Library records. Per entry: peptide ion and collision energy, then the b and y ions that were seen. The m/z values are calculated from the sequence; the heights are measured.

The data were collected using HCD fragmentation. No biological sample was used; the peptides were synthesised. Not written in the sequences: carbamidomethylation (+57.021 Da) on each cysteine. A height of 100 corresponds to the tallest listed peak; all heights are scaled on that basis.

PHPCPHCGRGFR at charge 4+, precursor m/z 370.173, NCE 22
175.119;1 "y1"
235.119;31 "b2"
296.669;1 "y5++"
297.145;1 "y7+++"
329.496;3 "y8+++"
376.685;5 "y6++"
379.209;1 "y3"
382.840;2 "y9+++"
415.191;100 "y10+++"
445.214;4 "y7++"
460.877;27 "y11+++"
492.202;1 "b4"
493.741;63 "y8++"
573.756;13 "y9++"
622.282;7 "y10++"

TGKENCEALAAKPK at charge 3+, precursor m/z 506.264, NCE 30
147.113;10 "y1"
159.076;7 "b2"
244.166;34 "y2"
257.671;8 "y5++"
265.632;3 "b5++"
287.171;2 "b3"
314.213;16 "y6++"
345.647;11 "b6++"
349.732;6 "y7++"
372.261;11 "y3"
410.169;34 "b7++"
416.214;2 "b4"
443.298;34 "y4"
445.687;37 "b8++"
502.229;7 "b9++"
514.335;100 "y5"
530.257;11 "b5"
537.748;3 "b10++"
615.811;5 "y11++"
627.419;54 "y6"
679.858;4 "y12++"
690.288;9 "b6"
698.456;35 "y7"
708.369;13 "y13++"
819.330;11 "b7"
827.499;4 "y8"
890.367;37 "b8"
1003.451;5 "b9"

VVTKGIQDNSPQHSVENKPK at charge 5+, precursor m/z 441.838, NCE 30
147.113;22 "y1"
199.144;23 "b2"
244.166;59 "y2"
372.261;19 "y3"
388.544;21 "y10+++"
469.756;29 "y8++"
486.303;10 "y4"
582.312;100 "y10++"
615.346;17 "y5"
625.828;34 "y11++"
635.997;13 "y17+++"
669.680;29 "y18+++"
682.849;15 "y12++"
714.414;10 "y6"
740.363;28 "y13++"
801.446;24 "y7"
889.445;18 "y16++"
938.505;17 "y8"

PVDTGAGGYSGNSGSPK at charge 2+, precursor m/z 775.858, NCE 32
147.113;5 "y1"
197.128;53 "b2"
244.166;47 "y2"
312.155;100 "b3"
331.198;10 "y3"
388.219;9 "y4"
413.203;21 "b4"
470.225;14 "b5"
475.251;13 "y5"
541.262;14 "b6"
569.760;1 "y13++"
589.294;5 "y6"
598.283;4 "b7"
620.284;2 "y14++"
646.315;18 "y7"
655.305;3 "b8"
677.797;1 "y15++"
727.331;1 "y16++"
733.348;30 "y8"
818.368;3 "b9"
896.411;13 "y9"
905.400;2 "b10"
953.432;23 "y10"
962.421;1 "b11"
1010.454;69 "y11"
1076.464;2 "b12"
1081.491;25 "y12"
1138.512;43 "y13"
1239.560;30 "y14"
1307.550;2 "b15"
1354.587;59 "y15"
1453.655;8 "y16"

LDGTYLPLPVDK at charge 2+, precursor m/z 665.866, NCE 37
147.113;4 "y1"
229.118;18 "b2"
262.140;26 "y2"
286.140;6 "b3"
334.703;1 "y6++"
361.208;5 "y3"
387.187;3 "b4"
458.261;100 "y4"
550.251;3 "b5"
571.345;7 "y5"
668.398;44 "y6"
760.388;1 "b7"
781.482;12 "y7"
944.545;5 "y8"
1045.593;1 "y9"
1102.614;3 "y10"
1217.641;2 "y11"

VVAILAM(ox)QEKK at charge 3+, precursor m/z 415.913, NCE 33
147.113;64 "y1"
199.144;53 "b2"
270.181;7 "b3"
275.208;19 "y2"
340.176;9 "y5++"
375.694;16 "y6++"
404.250;7 "y3"
432.236;56 "y7++"
488.778;36 "y8++"
524.297;57 "y9++"
532.309;22 "y4"
573.831;23 "y10++"
679.344;27 "y5"
750.381;76 "y6"
863.466;100 "y7"

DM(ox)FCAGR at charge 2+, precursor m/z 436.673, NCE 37
175.119;39 "y1"
232.140;29 "y2"
263.070;30 "b2"
303.178;53 "y3"
463.208;80 "y4"
610.277;100 "y5"
757.312;3 "y6"

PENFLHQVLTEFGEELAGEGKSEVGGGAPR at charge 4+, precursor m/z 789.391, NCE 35
175.119;11 "y1"
227.103;30 "b2"
272.172;18 "y2"
341.146;19 "b3"
343.209;5 "y3"
369.682;12 "b6++"
400.230;7 "y4"
433.711;100 "b7++"
457.252;16 "y5"
479.259;7 "y10++"
483.246;36 "b8++"
488.214;16 "b4"
507.770;13 "y11++"
514.273;70 "y6"
539.788;8 "b9++"
548.273;4 "y17+++"
567.280;1 "y18+++"
572.291;6 "y12++"
590.311;6 "b10++"
600.802;22 "y13++"
601.298;26 "b5"
613.342;40 "y7"
636.321;35 "y14++"
654.833;6 "b11++"
659.317;5 "y20+++"
692.863;19 "y15++"
728.367;2 "b12++"
738.357;34 "b6"
742.384;24 "y8"
756.878;2 "b13++"
757.384;13 "y16++"
821.399;2 "b14++"
821.905;6 "y17++"
829.416;74 "y9"
850.416;22 "y18++"
866.416;21 "b7"
885.920;1 "b15++"
923.950;12 "y19++"
957.511;10 "y10"
965.484;22 "b8"
988.471;4 "y20++"
1014.533;38 "y11"
1038.995;6 "y21++"
1078.568;11 "b9"
1095.537;5 "y22++"
1143.575;8 "y12"
1179.616;3 "b10"
1200.597;45 "y13"
1271.634;33 "y14"
1308.658;6 "b11"
1384.718;9 "y15"
1512.748;2 "b13"
1642.803;2 "y17"
1699.825;2 "y18"
1846.893;1 "y19"

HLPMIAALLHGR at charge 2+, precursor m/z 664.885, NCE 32
175.119;2 "y1"
232.140;1 "y2"
251.150;60 "b2"
369.199;1 "y3"
479.243;1 "b4"
482.283;1 "y4"
491.287;1 "y9++"
539.813;5 "y10++"
592.328;1 "b5"
595.367;1 "y5"
596.355;2 "y11++"
666.405;3 "y6"
737.442;5 "y7"
847.486;1 "b8"
850.526;4 "y8"
981.566;2 "y9"
1078.619;100 "y10"
1191.703;3 "y11"

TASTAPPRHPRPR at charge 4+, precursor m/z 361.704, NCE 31
173.092;11 "b2"
175.119;37 "y1"
272.172;15 "y2"
338.202;16 "y8+++"
361.172;45 "b4"
361.881;100 "y9+++"
395.564;17 "y10+++"
424.574;64 "y11+++"
448.253;23 "y12+++"
458.273;16 "y7++"
506.799;64 "y8++"
542.318;20 "y9++"

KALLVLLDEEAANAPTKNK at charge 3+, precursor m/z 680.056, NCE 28
147.113;22 "y1"
200.139;28 "b2"
261.156;25 "y2"
294.179;13 "y5++"
313.223;23 "b3"
329.698;7 "y6++"
386.719;17 "y7++"
389.251;7 "y3"
422.238;24 "y8++"
426.307;38 "b4"
433.789;7 "b8++"
457.756;26 "y9++"
490.298;7 "y4"
522.278;16 "y10++"
525.376;56 "b5"
562.832;25 "b10++"
586.799;24 "y11++"
587.351;100 "y5"
598.350;26 "b11++"
633.869;17 "b12++"
638.460;38 "b6"
644.312;35 "y12++"
658.388;36 "y6"
700.854;39 "y13++"
726.409;41 "b14++"
751.544;38 "b7"
757.396;77 "y14++"
772.431;65 "y7"
806.931;99 "y15++"
843.468;48 "y8"
863.473;56 "y16++"
914.505;33 "y9"
920.015;100 "y17++"
946.528;19 "b18++"
955.533;89 "y18++"
995.614;26 "b9"
1043.548;14 "y10"
1124.656;27 "b10"
1195.693;13 "b11"
1266.730;14 "b12"
1287.618;13 "y12"
1400.702;8 "y13"

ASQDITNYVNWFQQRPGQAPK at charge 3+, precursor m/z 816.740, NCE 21
159.076;5 "b2"
244.166;2 "y2"
287.135;4 "b3"
315.203;1 "y3"
402.162;27 "b4"
505.281;3 "y9++"
515.246;25 "b5"
578.815;6 "y10++"
597.336;2 "y6"
616.294;7 "b6"
671.854;7 "y11++"
728.876;15 "y12++"
730.337;2 "b7"
778.410;25 "y13++"
859.942;18 "y14++"
893.400;3 "b8"
916.963;28 "y15++"
967.487;100 "y16++"
992.468;1 "b9"
1024.029;19 "y17++"
1081.542;33 "y18++"
1145.572;5 "y19++"